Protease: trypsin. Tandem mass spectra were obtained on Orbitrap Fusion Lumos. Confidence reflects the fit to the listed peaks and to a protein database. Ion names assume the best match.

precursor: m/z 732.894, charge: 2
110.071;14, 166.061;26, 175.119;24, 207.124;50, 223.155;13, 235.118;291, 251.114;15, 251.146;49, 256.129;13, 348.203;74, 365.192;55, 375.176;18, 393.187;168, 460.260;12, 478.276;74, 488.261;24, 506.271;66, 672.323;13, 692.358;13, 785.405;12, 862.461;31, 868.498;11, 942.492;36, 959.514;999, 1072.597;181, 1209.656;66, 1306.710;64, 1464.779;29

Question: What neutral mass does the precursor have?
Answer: Result 1463.773 Da; calc: (m/z − 1.00728) × 2.

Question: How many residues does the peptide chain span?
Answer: The peptide is 13 residues long.

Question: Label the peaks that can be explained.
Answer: 110.071 immonium H; 175.119 y1; 207.124 int. PH-CO; 235.118 int. PH; 256.129 b3; 348.203 int. PHL; 365.192 a4; 375.176 b4-H2O; 393.187 b4; 478.276 a5; 488.261 b5-H2O; 506.271 b5; 672.323 int. PGLMC(cam)L; 692.358 y5; 862.461 y7; 942.492 y8-NH3; 959.514 y8; 1072.597 y9; 1209.656 y10; 1306.710 y11; 1464.779 precursor

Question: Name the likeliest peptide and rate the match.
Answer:
1. SAPHLPGLMC(cam)LLR: 0.99

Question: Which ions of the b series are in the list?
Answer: b3, b4 and b5.